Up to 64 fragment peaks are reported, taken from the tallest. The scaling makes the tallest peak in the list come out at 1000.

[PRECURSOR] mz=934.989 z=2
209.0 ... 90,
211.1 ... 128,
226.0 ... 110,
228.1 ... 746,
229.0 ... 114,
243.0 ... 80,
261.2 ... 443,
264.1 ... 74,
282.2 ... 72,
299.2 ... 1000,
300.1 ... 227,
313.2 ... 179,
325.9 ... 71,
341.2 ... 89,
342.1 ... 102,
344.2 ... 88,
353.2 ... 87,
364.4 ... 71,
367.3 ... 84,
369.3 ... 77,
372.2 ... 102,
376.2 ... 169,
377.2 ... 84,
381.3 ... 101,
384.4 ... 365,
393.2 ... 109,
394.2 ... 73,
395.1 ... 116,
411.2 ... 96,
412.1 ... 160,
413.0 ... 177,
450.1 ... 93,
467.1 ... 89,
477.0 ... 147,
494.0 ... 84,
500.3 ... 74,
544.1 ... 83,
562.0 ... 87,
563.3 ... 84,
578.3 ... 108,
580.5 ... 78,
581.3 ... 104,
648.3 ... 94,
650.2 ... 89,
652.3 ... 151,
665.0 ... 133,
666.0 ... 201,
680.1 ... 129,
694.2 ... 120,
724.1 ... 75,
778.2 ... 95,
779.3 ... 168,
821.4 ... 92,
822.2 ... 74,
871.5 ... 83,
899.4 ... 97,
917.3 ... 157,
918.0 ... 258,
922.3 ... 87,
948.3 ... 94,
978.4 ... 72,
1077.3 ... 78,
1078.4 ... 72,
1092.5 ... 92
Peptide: VQALVSGHEGILSTTDNK (very high, 99%)
Modifications: none | Matched intensity: 38% | Species: Bacillus subtilis | Residues whose order the peaks leave open: V1-Q2, L4-V5, S6-E9, I11-S13, N17-K18
Labelled peaks:
mz,ion
211.1,b(2)-NH3
228.1,b(2)
243.0,y(2)-H2O
261.2,y(2)
282.2,b(3)-NH3
299.2,b(3)
376.2,y(3)
395.1,b(4)-NH3
578.3,y(5)
580.5,b(6)-H2O
581.3,b(6)-NH3
680.1,y(13)++
821.4,y(16)++
948.3,y(9)
978.4,b(10)

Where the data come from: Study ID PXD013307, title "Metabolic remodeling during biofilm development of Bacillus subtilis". The sample material stems from Bacillus subtilis subsp. subtilis NCIB 3610 = ATCC 6051 = DSM 10. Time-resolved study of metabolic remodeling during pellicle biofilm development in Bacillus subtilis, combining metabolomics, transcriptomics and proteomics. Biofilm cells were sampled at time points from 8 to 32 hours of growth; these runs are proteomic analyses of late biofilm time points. Sample details: strain: NCIB 3610; material: pellicle biofilm cells; time: 28 h. The peptides result from digestion with trypsin. Ions fragmented via HCD. Fragments were measured at unit resolution, so match them within 0.5 m/z.